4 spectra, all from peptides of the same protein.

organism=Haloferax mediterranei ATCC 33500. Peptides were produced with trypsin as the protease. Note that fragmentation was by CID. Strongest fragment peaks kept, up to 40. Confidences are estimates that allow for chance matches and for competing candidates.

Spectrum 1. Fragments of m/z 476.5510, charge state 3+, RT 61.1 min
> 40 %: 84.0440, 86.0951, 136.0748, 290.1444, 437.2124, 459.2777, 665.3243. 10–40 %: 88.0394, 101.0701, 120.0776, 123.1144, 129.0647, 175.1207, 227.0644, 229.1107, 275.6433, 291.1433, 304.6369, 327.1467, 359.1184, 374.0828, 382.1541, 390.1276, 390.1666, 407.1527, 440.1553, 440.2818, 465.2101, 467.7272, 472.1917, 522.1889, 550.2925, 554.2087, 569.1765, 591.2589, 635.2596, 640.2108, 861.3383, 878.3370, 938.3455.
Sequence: IDQDYQDIFDR, 99%
Marked peaks: 86.0951 is Imm-L/I, 437.2124 is y3, 84.0440 is Imm-Q-17, 136.0748 is Imm-Y, 665.3243 is y5, 290.1444 is y2, 359.1184 is internal DQD, 101.0701 is Imm-Q, 550.2925 is y4, 635.2596 is b5, 88.0394 is Imm-D, 120.0776 is Imm-F, 175.1207 is y1, 878.3370 is b7, 407.1527 is internal QDY, 591.2589 is y9-18^2+, 861.3383 is b7-17

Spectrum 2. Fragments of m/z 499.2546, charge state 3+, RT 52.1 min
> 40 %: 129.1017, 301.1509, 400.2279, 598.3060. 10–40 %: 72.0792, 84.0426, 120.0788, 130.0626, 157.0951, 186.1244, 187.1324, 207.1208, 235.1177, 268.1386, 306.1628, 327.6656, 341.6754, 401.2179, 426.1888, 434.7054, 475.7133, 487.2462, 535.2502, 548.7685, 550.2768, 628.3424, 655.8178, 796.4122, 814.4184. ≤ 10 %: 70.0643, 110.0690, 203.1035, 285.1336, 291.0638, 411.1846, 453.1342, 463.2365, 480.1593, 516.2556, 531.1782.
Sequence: GKDPHFWLDPQR, 99%
Marked peaks: 400.2279 is y3, 598.3060 is y9^2+, 301.1509 is b3, 186.1244 is b2, 235.1177 is internal PH, 120.0788 is Imm-F, 814.4184 is y6, 548.7685 is b9^2+, 655.8178 is y10^2+, 434.7054 is b7^2+, 628.3424 is y5, 796.4122 is y6-18, 341.6754 is b6^2+, 306.1628 is y5-17^2+, 268.1386 is b5^2+, 426.1888 is b7-17^2+, 70.0643 is Imm-P, 110.0690 is Imm-H, 285.1336 is internal HF

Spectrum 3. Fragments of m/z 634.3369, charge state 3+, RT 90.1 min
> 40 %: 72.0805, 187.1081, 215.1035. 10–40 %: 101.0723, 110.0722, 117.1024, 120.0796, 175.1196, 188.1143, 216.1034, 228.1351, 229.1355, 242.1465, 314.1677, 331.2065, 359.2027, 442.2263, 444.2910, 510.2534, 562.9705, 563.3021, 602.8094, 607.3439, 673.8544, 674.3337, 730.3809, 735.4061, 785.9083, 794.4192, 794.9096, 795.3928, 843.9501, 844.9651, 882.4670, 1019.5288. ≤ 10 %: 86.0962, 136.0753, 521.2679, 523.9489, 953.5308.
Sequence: DVVQLAAHNAFQYIGVR, 99%
Marked peaks: 215.1035 is b2, 187.1081 is a2, 72.0805 is Imm-V, 730.3809 is y13^2+, 843.9501 is y15^2+, 794.4192 is y14^2+, 607.3439 is y5, 444.2910 is y4, 673.8544 is y12^2+, 785.9083 is b14^2+, 331.2065 is y3, 228.1351 is internal VQ, 602.8094 is y10^2+, 735.4061 is y6, 120.0796 is Imm-F, 563.3021 is y15^3+ 13C, 175.1196 is y1, 442.2263 is b4, 110.0722 is Imm-H, 242.1465 is internal QL, 314.1677 is b3, 562.9705 is y15^3+, 882.4670 is y7, 1019.5288 is b10, 86.0962 is Imm-L/I, 136.0753 is Imm-Y, 953.5308 is y8

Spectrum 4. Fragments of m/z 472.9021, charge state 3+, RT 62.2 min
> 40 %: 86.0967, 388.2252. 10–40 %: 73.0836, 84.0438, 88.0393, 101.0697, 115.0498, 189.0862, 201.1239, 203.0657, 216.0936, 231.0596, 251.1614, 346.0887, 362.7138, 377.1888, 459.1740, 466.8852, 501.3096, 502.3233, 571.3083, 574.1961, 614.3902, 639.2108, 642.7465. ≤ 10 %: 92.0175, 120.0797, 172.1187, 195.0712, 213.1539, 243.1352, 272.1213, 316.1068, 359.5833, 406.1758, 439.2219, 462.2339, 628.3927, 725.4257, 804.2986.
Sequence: DDDIDTQLINVR, 99%
Marked peaks: 86.0967 is Imm-L/I, 388.2252 is y3, 501.3096 is y4, 346.0887 is b3, 251.1614 is y4^2+, 203.0657 is a2, 614.3902 is y5, 84.0438 is Imm-Q-17, 459.1740 is b4, 88.0393 is a1, 231.0596 is b2, 574.1961 is b5, 101.0697 is Imm-Q, 725.4257 is y6-17

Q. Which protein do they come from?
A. Adhesin (znuA, I3R775).

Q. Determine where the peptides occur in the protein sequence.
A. DDDIDTQLINVR (126-137), GKDPHFWLDPQR (161-172), IDQDYQDIFDR (210-220), DVVQLAAHNAFQYIGVR (224-240).

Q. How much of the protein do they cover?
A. Of the 358 residues in the protein, the peptides cover 52, or 15%.